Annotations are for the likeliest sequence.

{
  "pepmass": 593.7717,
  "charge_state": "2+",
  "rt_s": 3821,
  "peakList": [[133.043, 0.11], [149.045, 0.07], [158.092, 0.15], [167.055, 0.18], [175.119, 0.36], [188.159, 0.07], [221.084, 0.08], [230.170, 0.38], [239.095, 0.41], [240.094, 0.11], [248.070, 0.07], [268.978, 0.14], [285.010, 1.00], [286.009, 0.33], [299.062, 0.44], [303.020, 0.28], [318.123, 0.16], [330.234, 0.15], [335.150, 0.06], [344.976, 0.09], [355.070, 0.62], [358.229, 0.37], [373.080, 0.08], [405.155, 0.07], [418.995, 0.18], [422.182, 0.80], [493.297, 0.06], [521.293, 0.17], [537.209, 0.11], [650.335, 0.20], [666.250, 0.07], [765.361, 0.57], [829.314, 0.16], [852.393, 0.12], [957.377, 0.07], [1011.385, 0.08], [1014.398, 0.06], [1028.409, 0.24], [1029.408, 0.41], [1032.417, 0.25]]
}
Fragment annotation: 175.119: y1 +R | 335.150: y2 +C[Carbamidomethyl] | 422.182: y3 +S | 537.209: y4 +D | 666.250: y5 +E | 829.314: y6 +Y | 358.229: b1 +[TMT6plex]-Q | 521.293: b2 +Y | 650.335: b3 +E | 765.361: b4 +D | 852.393: b5 +S | 158.092: y1-NH3 | 318.123: y2-NH3 | 405.155: y3-NH3 | 330.234: a1 | 493.297: a2 | 133.043: imm C(cam) | 230.170: cleaved tag
Interpretation: [TMT6plex]-QYEDSC[Carbamidomethyl]R
Estimated confidence: very strong, 99%
Molecular formula: C45[13C]4H76N13[15N]O18S | Calculated mass: 1185.5287 Da | Error: +0.1 ppm | Intensity explained: 44% | Cleavages seen: 6 of 6 | From protein: Probable phospholipid-transporting ATPase IIA (ATP9A, O75110) | Residues: 487-493 | Order not fixed by the main ion series: none

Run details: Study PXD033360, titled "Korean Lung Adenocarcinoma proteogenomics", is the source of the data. Sample from Homo sapiens. Recorded for this sample: material: lung tissue; clinical group: never-smoker lung adenocarcinoma without EGFR or ALK alteration; extract: tryptic peptides, high-pH reversed-phase fraction, global proteome; fraction: 5. Digest: trypsin. MS2 spectra: HCD, acquired on Q Exactive.